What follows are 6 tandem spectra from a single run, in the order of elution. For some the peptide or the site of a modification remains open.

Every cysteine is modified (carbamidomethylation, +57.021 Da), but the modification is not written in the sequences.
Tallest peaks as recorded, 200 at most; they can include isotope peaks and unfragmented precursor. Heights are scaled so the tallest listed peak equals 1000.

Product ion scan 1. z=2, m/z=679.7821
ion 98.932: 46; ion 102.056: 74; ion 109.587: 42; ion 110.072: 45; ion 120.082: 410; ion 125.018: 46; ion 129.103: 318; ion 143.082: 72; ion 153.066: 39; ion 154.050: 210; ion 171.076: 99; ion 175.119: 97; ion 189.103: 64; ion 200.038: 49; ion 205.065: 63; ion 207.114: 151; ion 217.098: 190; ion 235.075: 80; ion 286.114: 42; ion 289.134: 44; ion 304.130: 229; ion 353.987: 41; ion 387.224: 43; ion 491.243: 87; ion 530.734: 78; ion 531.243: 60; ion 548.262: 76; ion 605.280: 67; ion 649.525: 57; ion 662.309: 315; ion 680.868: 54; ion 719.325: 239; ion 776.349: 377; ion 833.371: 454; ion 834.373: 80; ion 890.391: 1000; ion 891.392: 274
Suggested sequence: FSSM(ox)GGGGGGGGGAMR, 99%
Chemical formula: C52H83N19O20S2 | Calculated monoisotopic mass: 1357.5503 Da | Intensity explained: 74% | Observed mass: 1357.550 Da
Annotated peaks:
imm F: 120.082
y1: 175.119
int(M(ox)G): 205.065
a2: 207.114
b2-H2O: 217.098
int(SM(ox)): 235.075
y2-NH3: 289.134
b3-H2O: 304.130
y5: 491.243
y6: 548.262
y7: 605.280
y8: 662.309
y9: 719.325
y10: 776.349
y11: 833.371
y11 isotope: 834.373
y12: 890.391
y12 isotope: 891.392

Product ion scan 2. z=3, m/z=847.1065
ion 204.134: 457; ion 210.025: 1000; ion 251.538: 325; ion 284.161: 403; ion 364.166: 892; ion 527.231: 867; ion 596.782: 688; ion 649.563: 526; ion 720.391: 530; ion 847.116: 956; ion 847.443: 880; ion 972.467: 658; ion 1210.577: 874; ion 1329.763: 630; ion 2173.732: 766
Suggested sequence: KRTELFIAAEGIHTGQFIYCGK, 60%
Observed mass: 2538.298 Da
Annotated peaks:
y2: 204.134
y3: 364.166
y4: 527.231
y10-H2O++: 596.782
prec+++: 847.116
prec+++ isotope: 847.443
y8: 972.467
y10: 1210.577
b12: 1329.763

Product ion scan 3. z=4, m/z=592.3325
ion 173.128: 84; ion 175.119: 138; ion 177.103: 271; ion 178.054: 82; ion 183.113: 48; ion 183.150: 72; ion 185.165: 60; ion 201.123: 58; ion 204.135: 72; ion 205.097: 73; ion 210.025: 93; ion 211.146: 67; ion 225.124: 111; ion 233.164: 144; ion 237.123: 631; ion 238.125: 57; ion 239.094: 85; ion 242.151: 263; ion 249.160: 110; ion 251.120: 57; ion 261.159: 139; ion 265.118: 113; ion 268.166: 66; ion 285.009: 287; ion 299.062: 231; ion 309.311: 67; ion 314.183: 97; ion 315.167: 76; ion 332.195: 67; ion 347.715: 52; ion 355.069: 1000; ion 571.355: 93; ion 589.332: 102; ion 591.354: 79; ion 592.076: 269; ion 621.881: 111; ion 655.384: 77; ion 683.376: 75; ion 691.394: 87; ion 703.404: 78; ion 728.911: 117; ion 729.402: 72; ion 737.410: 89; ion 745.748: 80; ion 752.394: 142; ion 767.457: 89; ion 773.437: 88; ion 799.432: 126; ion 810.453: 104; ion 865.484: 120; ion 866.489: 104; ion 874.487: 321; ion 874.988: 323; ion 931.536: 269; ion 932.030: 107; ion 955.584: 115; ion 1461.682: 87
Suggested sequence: IQTYLQSTRPIISLYEKQGK, 90%
Chemical formula: C107H176N28O32 | Calculated monoisotopic mass: 2365.3005 Da | Intensity explained: 24% | Observed mass: 2365.301 Da
Annotated peaks:
y2: 204.135
b2-NH3: 225.124
b2: 242.151
y3-H2O: 314.183
y3-NH3: 315.167
y3: 332.195
y5: 589.332
b6-H2O: 729.402
y6: 752.394
y14++: 810.453
y7: 865.484
y7 isotope: 866.489
y15++: 874.487
y15++ isotope: 874.988

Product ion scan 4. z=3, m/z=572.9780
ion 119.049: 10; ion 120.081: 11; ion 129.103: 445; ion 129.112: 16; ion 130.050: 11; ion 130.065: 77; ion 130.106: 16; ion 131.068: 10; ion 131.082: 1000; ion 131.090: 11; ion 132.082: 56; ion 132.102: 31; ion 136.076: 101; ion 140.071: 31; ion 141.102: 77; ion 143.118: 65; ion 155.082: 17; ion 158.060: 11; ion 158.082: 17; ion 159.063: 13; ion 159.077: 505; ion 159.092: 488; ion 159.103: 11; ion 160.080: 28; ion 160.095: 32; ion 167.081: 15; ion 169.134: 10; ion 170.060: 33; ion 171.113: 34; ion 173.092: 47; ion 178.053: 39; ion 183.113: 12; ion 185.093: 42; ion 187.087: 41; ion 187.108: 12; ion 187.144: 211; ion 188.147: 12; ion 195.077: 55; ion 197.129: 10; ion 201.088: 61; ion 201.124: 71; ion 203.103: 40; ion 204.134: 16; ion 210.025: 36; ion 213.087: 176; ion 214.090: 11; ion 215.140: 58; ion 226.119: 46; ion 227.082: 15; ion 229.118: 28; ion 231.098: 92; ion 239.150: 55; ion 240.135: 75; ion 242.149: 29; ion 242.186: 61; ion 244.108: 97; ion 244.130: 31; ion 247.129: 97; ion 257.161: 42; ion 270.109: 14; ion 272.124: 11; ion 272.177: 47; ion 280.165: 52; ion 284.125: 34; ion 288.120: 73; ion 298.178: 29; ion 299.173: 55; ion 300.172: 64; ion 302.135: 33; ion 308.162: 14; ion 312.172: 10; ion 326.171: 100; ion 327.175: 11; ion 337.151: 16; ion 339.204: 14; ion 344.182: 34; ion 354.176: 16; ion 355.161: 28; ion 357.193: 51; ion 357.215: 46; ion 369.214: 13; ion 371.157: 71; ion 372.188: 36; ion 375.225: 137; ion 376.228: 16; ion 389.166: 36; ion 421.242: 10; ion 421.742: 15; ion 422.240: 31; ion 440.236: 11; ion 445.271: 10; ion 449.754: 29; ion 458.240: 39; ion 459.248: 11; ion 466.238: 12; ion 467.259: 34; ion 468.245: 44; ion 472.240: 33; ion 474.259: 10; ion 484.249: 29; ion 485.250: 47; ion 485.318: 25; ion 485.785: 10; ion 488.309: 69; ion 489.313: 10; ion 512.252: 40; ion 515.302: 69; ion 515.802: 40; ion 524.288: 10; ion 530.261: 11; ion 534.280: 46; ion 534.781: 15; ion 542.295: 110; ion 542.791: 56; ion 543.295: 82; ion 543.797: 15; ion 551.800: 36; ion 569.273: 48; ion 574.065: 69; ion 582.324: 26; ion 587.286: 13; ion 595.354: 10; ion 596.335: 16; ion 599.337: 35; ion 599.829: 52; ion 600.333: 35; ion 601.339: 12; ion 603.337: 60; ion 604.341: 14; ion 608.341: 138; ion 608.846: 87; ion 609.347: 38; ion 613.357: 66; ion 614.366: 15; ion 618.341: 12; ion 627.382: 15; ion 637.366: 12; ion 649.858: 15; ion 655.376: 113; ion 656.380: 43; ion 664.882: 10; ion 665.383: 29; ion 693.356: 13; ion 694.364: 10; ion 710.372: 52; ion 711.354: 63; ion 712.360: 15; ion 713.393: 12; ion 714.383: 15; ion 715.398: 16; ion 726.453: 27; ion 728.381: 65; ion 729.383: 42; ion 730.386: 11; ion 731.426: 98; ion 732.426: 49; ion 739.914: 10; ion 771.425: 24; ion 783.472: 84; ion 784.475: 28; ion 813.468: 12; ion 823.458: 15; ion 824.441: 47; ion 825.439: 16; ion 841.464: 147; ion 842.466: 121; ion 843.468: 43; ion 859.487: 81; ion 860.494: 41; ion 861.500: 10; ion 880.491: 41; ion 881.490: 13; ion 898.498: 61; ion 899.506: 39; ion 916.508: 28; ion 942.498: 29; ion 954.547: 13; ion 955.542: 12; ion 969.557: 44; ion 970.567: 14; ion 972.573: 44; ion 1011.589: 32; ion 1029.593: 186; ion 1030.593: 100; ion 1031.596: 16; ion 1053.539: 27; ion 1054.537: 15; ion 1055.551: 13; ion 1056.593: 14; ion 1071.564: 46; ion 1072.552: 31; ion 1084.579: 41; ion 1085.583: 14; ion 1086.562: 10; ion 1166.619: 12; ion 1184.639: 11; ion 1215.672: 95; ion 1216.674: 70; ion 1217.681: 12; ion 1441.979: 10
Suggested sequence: SAETLWGIQKDLKDI, 99%
Chemical formula: C77H125N19O25 | Calculated monoisotopic mass: 1715.9094 Da | Intensity explained: 57% | Observed mass: 1715.912 Da
Annotated peaks:
a2: 131.082
y1: 132.102
int(GI-CO): 143.118
b2: 159.077
imm W: 159.092
b2 isotope: 160.080
imm W isotope: 160.095
int(GI): 171.113
int(AE-CO): 173.092
int(TL-CO): 187.144
int(TL-CO) isotope: 188.147
int(TL-H2O): 197.129
int(AE): 201.088
int(ET-CO): 203.103
int(ET-H2O): 213.087
int(ET-H2O) isotope: 214.090
int(TL): 215.140
y2-H2O: 229.118
int(ET): 231.098
int(IQ): 242.149
int(LK): 242.186
int(WG): 244.108
int(KD): 244.130
y2: 247.129
int(QK): 257.161
b3-H2O: 270.109
int(LW-CO): 272.177
int(AET-H2O): 284.125
b3: 288.120
int(GIQ): 299.173
int(LW): 300.172
int(AET): 302.135
int(ETL-H2O): 326.171
int(ETL-H2O) isotope: 327.175
int(ETL): 344.182
int(LWG): 357.193
y3-H2O: 357.215
b4-H2O: 371.157
int(QKD): 372.188
y3: 375.225
y3 isotope: 376.228
b4: 389.166
y7-H2O++: 421.242
int(TLWG): 458.240
int(TLWG) isotope: 459.248
int(DLKD): 472.240
int(WGIQ): 485.250
y4: 488.309
y4 isotope: 489.313
y9++: 515.302
y9++ isotope: 515.802
int(ETLW): 530.261
y10-H2O++: 599.337
y10-NH3++: 599.829
y10-NH3++ isotope: 600.333
y5: 603.337
y5 isotope: 604.341
y10++: 608.341
y10++ isotope: 608.846
y10++ 2nd isotope: 609.347
y11++: 664.882
y12++: 715.398
y6: 731.426
y6 isotope: 732.426
y7: 859.487
y7 isotope: 860.494
y7 2nd isotope: 861.500
y8: 972.573
y9-H2O: 1011.589
y9: 1029.593
y9 isotope: 1030.593
y9 2nd isotope: 1031.596
y10: 1215.672
y10 isotope: 1216.674
y10 2nd isotope: 1217.681

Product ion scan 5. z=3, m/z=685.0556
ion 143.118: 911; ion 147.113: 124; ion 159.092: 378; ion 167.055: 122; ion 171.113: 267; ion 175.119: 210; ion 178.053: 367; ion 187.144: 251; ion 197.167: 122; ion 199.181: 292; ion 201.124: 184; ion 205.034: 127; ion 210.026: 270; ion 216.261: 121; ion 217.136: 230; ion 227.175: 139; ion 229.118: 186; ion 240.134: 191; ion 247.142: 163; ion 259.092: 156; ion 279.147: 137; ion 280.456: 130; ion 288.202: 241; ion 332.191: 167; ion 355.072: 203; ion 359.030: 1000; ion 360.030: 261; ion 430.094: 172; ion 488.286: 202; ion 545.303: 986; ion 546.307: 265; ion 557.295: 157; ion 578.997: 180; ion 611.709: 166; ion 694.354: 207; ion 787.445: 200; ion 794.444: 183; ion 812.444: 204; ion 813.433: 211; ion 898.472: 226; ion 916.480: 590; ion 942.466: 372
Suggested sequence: ILLEQQSLLVEELGGVGQK, 90%
Chemical formula: C91H157N23O30 | Calculated monoisotopic mass: 2052.1467 Da | Intensity explained: 32% | Observed mass: 2052.145 Da
Annotated peaks:
y1: 147.113
a2: 199.181
b2: 227.175
y3: 332.191
y5: 488.286
y6: 545.303
y6 isotope: 546.307
y8: 787.445
b7-H2O: 794.444
b7: 812.444
y9-H2O: 898.472
y9: 916.480

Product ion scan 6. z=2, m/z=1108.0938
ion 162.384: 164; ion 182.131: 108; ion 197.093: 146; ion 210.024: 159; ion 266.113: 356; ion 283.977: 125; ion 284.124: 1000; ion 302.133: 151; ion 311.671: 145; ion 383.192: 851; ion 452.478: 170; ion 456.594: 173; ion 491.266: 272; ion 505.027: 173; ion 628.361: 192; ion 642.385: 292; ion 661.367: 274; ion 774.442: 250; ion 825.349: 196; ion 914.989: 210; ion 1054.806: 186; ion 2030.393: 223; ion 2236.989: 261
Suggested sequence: (ac)-ATSVKLNTGADMPILGLGTWK, 90%
Chemical formula: C99H163N25O30S | Calculated monoisotopic mass: 2214.1718 Da | Intensity explained: 53% | Observed mass: 2214.173 Da
Annotated peaks:
b2-H2O: 197.093
b3-H2O: 284.124
b3: 302.133
b4-H2O: 383.192
y4: 491.266
b6: 642.385
y6: 661.367
y7: 774.442

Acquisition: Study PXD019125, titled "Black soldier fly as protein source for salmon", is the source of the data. Sample organism: Salmo salar. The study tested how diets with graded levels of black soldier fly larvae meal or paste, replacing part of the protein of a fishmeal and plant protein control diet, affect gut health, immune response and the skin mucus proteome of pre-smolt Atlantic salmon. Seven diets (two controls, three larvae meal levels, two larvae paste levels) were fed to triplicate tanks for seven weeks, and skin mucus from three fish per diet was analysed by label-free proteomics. The sample: material: skin mucus; time: 7 weeks of feeding. Digestion was done with trypsin. Peptides were fragmented with HCD and the spectra were recorded on Q Exactive.